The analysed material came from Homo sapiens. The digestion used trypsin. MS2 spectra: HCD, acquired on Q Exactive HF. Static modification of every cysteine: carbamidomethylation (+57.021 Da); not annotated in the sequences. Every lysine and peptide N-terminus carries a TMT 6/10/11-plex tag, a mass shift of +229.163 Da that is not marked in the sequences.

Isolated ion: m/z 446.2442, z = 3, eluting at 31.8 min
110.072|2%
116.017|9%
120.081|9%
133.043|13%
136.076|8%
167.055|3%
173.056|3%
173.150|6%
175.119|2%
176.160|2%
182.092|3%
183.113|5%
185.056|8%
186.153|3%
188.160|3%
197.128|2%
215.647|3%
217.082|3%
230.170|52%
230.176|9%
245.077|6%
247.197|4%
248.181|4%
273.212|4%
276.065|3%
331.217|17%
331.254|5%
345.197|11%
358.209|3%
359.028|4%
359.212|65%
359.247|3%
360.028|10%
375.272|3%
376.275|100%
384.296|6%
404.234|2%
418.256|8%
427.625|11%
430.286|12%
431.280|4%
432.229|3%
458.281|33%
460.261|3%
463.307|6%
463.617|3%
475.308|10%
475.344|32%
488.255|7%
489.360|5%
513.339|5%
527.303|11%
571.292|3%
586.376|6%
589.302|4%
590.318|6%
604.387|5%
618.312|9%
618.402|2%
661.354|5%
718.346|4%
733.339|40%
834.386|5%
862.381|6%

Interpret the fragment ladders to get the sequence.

For precursor m/z 446.2442 and charge 3+: neutral mass 1335.711 Da.

y ions read from the C-terminal end; the starting point is water plus a proton (19.018):
y1 376.275: +357.257 = K(+229.16)
y2 475.344: +99.069 = V
y3 604.387: +129.043 = E
Spacing between the final y ion and MH+: 732.33 = residues left unassigned

b series from the N-terminal end, starting value H+ (1.007):
b1 359.212: +358.205 = E with the terminal +229.16
b2 458.281: +99.069 = V
b3 618.312: +160.031 = C(+57.02)
b4 733.339: +115.027 = D
b5 862.381: +129.042 = E
Delta mass, final b ion to full peptide (MH+ minus water): 456.33 = a gap (could be K(+229.16) + V, in either order)

Result: EVCDEVK, 1335.711 Da (calculated).

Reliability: 0.99
Peak labels:
376.275 → y1
475.344 → y2
604.387 → y3
359.212 → b1
458.281 → b2
618.312 → b3
733.339 → b4
862.381 → b5
359.247 → y1-NH3
586.376 → y3-H2O
331.217 → a1
430.286 → a2
590.318 → a3
834.386 → a5
217.082 → internal DE-CO
245.077 → internal DE
276.065 → internal CD
133.043 → imm(C(cam))
230.170 → tag ion